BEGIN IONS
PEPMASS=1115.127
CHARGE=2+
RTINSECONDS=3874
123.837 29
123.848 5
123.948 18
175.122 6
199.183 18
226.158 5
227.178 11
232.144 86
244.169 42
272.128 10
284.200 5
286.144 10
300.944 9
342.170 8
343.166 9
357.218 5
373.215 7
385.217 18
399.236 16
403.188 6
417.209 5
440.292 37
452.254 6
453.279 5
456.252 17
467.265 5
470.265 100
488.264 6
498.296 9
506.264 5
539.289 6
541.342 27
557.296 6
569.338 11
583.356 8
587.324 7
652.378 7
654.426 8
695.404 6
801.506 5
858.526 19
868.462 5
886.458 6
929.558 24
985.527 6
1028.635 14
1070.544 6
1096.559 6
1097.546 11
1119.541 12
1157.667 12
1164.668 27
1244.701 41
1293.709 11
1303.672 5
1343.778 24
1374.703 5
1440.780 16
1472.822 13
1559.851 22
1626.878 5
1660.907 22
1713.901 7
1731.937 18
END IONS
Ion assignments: 244.17: y2 +PK | 440.29: y4 +PV | 541.34: y5 +T | 654.43: y6 +L | 801.51: y7 +F | 858.53: y8 +G | 929.56: y9 +A | 1028.64: y10 +V | 1157.67: y11 +E | 1244.70: y12 +S | 1343.78: y13 +V | 1472.82: y14 +E | 1559.85: y15 +S | 1660.91: y16 +T | 1731.94: y17 +A | 227.18: b2 +LI | 284.20: b3 +G | 498.30: b5 +DV | 569.34: b6 +A | 886.46: b9 +TSE | 985.53: b10 +V | 226.16: y2-H2O | 652.38: b7-H2O | 868.46: b9-H2O | 199.18: a2 | 272.13: internal-GDV | 286.14: internal-IGD | 343.17: internal-GDVA | 403.19: internal-SEVS
Match: LIGDVATSEVSEVAGFLTPVPK
Confidence in the match: 90%
Could also be: none
Modifications: none; Intensity explained: 47%; Bonds covered: 17 of 21; Protein: Bifunctional protein FolD (folD, A0A2R8A1L9); Organism: Carnobacterium divergens; Order not fixed by the main ion series: D4-V5, P19-V20, P21-K22

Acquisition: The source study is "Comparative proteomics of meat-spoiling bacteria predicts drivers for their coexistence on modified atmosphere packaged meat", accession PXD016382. Conditions of this sample: material: bacterial cells; medium: meat simulation medium; time: exponential growth phase. Digestion enzyme: trypsin. Measured on Q Exactive HF-X (HCD).